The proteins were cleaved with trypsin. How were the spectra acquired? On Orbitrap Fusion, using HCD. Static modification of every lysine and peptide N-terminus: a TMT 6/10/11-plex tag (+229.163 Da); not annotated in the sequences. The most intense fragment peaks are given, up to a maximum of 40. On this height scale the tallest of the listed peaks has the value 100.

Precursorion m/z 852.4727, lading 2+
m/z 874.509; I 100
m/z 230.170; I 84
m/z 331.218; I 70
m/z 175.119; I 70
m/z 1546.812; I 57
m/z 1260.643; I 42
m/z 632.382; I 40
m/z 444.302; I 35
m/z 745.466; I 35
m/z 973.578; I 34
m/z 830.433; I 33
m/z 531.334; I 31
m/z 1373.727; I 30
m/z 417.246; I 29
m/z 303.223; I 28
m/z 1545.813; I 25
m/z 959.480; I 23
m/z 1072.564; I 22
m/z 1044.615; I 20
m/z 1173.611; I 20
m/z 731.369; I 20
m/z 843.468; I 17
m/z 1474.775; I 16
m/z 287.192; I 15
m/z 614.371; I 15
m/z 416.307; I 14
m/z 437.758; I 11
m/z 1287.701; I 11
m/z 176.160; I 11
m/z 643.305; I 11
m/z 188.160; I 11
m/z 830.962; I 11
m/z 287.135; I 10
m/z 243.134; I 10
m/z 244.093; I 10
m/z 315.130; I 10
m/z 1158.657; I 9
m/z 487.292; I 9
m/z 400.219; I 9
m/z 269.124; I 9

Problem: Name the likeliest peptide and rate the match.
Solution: TLSTLEVANELER
Chance of being right: 0.99
Runners-up: none found

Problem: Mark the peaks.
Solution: 175.119 [y1] | 230.170 [tag ion] | 243.134 [int. LE] | 244.093 [int. NE] | 287.135 [y2-NH3] | 303.223 [a1] | 315.130 [int. ANE] | 331.218 [b1] | 400.219 [y3-NH3] | 416.307 [a2] | 417.246 [y3] | 444.302 [b2] | 531.334 [b3] | 614.371 [b4-H2O] | 632.382 [b4] | 643.305 [y5-NH3] | 731.369 [y6] | 745.466 [b5] | 830.433 [y7] | 843.468 [parent-H2O 2+] | 874.509 [b6] | 959.480 [y8] | 973.578 [b7] | 1044.615 [b8] | 1072.564 [y9] | 1158.657 [b9] | 1173.611 [y10] | 1260.643 [y11] | 1287.701 [b10] | 1373.727 [y12]

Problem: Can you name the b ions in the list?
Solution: b1, b2, b3, b4, b5, b6, b7, b8, b9 and b10.

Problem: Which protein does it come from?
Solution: Adenosine deaminase (Adgf-D, Q9VFS1), residues 252 to 264.